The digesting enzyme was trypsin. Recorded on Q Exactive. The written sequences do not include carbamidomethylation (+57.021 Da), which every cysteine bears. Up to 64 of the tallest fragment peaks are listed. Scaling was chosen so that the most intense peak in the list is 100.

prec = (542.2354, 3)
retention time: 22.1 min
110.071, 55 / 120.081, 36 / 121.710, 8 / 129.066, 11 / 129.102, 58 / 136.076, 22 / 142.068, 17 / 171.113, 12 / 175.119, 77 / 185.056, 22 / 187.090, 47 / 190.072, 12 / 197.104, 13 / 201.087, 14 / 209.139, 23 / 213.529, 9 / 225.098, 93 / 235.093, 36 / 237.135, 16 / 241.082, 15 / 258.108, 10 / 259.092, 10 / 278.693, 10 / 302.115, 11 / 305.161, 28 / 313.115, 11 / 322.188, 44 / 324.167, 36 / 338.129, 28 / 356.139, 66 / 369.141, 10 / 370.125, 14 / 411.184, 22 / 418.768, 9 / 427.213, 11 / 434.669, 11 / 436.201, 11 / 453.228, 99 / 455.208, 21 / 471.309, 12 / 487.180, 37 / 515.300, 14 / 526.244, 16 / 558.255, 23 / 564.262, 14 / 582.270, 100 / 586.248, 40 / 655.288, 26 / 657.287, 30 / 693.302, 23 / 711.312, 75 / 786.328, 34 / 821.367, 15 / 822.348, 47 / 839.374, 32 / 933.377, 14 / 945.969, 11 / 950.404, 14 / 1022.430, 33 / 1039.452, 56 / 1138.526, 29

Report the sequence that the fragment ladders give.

The precursor is at m/z 542.2354, its charge is 3+, and its neutral mass is 1623.684 Da.

y series | from C-terminus | start H2O + H+ (19.018):
y1 175.119: +156.101 = R
y2 322.188: +147.069 = F
y3 453.228: +131.040 = M
y4 582.270: +129.042 = E
y5 711.312: +129.042 = E
y6 839.374: +128.062 = Q
y8 1039.452: +200.078 = maybe A + E; order not shown
y9 1138.526: +99.074 = V
The last y ion falls 486.17 short of MH+, which corresponds to a gap that this step does not resolve

The b-ion series, read from the N-terminus, with a start of 1.007 (one proton):
b 487.180: +486.173 = a gap that this step does not resolve
b 586.248: +99.068 = V
b 657.287: +71.039 = A
b 786.328: +129.041 = E

From these steps alone: {486.173}VAEQEEMFR.

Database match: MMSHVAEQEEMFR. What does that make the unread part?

486.173: MMSH, 486.172 by calculation
Its calculated mass is 1623.684 Da, and the precursor gives 1623.684.

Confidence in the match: firm, 99%
Interpreted peaks:
H immonium 110.07
F immonium 120.08
internal VA 171.11
y(1) 175.12
internal SH-CO 197.10
internal AE 201.09
internal HV-CO 209.14
internal SH 225.10
a(2) 235.09
internal HV 237.14
internal EE-H2O 241.08
internal EQ 258.11
internal EE 259.09
y(2)-NH3 305.16
y(2) 322.19
internal SHV 324.17
internal MSH-H2O 338.13
internal MSH 356.14
y(6)-H2O 2+ 411.18
y(3)-NH3 436.20
y(3) 453.23
internal MSHV 455.21
b(4) 487.18
a(5) 558.26
y(4)-H2O 564.26
y(4) 582.27
b(5) 586.25
b(6) 657.29
y(5)-H2O 693.30
y(5) 711.31
b(7) 786.33
y(6)-H2O 821.37
y(6)-NH3 822.35
y(6) 839.37
y(7)-H2O 950.40
y(8)-NH3 1022.43
y(8) 1039.45
y(9) 1138.53